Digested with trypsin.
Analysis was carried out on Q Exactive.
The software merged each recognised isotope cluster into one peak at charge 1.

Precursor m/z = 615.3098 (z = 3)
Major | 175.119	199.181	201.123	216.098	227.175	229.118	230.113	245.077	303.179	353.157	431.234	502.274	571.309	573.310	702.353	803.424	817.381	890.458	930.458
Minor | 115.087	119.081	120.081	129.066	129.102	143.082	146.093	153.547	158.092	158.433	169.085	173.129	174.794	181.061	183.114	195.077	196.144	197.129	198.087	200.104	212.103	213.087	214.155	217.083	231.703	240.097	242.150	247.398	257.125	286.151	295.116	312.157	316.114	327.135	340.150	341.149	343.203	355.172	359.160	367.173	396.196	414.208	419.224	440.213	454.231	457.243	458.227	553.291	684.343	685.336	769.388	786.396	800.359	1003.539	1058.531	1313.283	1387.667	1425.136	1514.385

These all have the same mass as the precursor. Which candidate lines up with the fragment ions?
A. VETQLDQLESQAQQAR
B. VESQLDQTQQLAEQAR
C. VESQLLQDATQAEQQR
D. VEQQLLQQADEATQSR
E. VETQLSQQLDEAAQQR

E: VETQLSQQLDEAAQQR. Matches (b and y ions) = 6 for A, 2 for B, 4 for C, 2 for D and 13 for E.

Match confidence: 99%
Assigned peaks: 817.381 [y7], 502.274 [y4], 573.310 [y5], 201.123 [a2], 702.353 [y6], 229.118 [b2], 930.458 [y8], 230.113 [internal-TQ], 175.119 [y1], 431.234 [y3], 303.179 [y2], 571.309 [b5], 245.077 [internal-DE], 216.098 [internal-SQ], 440.213 [b4-18], 286.151 [y2-17], 198.087 [internal-SQ-18], 242.150 [internal-QL], 457.243 [internal-QLSQ], 257.125 [internal-QQ], 316.114 [internal-DEA], 312.157 [b3-18], 1058.531 [y9], 214.155 [internal-QL-28], 458.227 [b4], 212.103 [internal-TQ-18], 200.104 [internal-AQ], 414.208 [y3-17], 217.083 [internal-DE-28], 800.359 [y7-17], 786.396 [b7], 684.343 [y6-18], 115.087 [internal-AA-28], 158.092 [y1-17], 143.082 [internal-AA]